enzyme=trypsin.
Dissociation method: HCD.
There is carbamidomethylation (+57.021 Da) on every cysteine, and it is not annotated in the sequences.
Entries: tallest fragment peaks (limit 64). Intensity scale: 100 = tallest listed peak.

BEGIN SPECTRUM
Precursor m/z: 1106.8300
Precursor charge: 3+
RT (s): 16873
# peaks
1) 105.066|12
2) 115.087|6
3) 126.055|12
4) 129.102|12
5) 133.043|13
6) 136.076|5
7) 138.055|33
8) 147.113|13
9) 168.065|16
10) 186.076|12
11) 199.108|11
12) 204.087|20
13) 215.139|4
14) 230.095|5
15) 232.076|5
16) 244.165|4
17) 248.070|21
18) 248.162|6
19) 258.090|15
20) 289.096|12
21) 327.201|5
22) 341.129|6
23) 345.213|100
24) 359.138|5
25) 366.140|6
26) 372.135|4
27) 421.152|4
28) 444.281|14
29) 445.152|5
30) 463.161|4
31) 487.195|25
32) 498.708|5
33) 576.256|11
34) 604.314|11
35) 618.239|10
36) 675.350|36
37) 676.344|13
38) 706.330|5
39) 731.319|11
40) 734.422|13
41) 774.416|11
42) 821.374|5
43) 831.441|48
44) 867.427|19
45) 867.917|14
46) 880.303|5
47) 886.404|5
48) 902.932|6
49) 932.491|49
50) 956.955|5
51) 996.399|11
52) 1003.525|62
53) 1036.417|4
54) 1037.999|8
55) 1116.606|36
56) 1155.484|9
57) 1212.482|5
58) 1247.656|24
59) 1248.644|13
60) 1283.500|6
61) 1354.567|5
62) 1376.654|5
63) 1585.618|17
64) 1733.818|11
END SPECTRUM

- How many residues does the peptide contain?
  31 amino acid residues.

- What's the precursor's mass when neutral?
  3317.468 Da, which is the difference m/z − 1.00728 multiplied by 3.

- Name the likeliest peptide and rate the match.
  SCSQSSENKFGAACAPTCQMLATGVACVPTK
Confidence: very strong

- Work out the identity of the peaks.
  147.113 (y1) | 248.162 (y2) | 345.213 (y3) | 444.281 (y4) | 604.314 (y5) | 675.350 (y6) | 774.416 (y7) | 831.441 (y8) | 932.491 (y9) | 1003.525 (y10) | 1116.606 (y11) | 1247.656 (y12) | 1733.818 (y16) | 867.427 (y16^2) | 902.932 (y17^2) | 248.070 (b2) | 463.161 (b4) | 880.303 (b8) | 1155.484 (b10) | 1212.482 (b11) | 1354.567 (b13) | 1585.618 (b15) | 1036.417 (b19^2) | 129.102 (y1-H2O) | 327.201 (y3-H2O) | 1376.654 (y26-NH3^2) | 445.152 (b4-H2O) | 199.108 (internal PT) | 232.076 (internal AC) | 289.096 (internal CQ) | 341.129 (internal PTC-H2O) | 359.138 (internal PTC) | 487.195 (internal PTCQ) | 618.239 (internal PTCQM) | 731.319 (internal PTCQML) | 133.043 (immonium C(cam))

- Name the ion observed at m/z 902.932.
  The peak at m/z 902.932 is the ion y17^2, which here means the last 17 residues (APTCQMLATGVACVPTK), charge 2+.

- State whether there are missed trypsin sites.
  Yes, 1: after K9.

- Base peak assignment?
  The peak at m/z 345.213 comes from y3, that is, the last 3 residues (PTK), charge 1+.